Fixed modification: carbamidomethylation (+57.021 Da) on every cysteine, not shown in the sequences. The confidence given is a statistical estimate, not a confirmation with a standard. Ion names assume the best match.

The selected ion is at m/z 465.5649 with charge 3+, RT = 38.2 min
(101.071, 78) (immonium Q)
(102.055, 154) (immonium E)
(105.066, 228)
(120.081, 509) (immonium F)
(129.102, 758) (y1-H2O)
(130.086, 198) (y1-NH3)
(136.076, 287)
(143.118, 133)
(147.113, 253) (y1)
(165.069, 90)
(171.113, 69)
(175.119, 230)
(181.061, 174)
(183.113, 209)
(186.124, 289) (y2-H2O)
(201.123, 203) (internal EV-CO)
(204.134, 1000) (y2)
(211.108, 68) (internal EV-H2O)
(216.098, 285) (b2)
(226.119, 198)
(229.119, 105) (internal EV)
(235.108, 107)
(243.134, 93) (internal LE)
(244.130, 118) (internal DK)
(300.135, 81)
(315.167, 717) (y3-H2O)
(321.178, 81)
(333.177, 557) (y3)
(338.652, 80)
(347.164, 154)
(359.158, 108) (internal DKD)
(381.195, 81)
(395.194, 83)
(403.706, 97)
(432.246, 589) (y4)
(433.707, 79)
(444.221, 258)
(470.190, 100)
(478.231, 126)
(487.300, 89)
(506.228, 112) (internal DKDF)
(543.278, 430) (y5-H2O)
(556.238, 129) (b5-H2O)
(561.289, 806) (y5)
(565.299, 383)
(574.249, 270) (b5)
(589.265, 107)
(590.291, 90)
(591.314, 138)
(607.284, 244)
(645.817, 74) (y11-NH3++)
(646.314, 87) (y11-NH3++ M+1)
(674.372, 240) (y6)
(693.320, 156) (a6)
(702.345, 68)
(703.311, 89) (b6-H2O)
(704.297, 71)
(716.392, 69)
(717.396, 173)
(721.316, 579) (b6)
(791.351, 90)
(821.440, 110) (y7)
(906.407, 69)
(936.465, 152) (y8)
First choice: SQDKDFLEVEGK
Certainty: almost certain, 99%
Modifications: none; Chemical formula: C60H95N15O23; Mass error: +0.2 ppm; Protein: Rhodanese-like domain-containing protein 10 (KIW84_076704, A0A9D4VZX6); Residues: 181-192; Species: Pisum sativum; Observed mass: 1393.673 Da; Order not shown by the fragments: S1-Q2, D3-K4

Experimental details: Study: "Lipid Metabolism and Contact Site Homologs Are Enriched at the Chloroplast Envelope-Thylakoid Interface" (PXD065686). The sample analysed here came from Lathyrus oleraceus. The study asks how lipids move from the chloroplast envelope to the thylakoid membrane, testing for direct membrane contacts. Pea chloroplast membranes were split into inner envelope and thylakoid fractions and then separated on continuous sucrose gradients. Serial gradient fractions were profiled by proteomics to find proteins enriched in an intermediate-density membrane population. Recorded for this sample: material: chloroplast membrane fraction; extract: sucrose gradient membrane fraction, in-gel tryptic digest. Enzyme used for proteolysis: trypsin. For these measurements the instrument was Orbitrap Eclipse.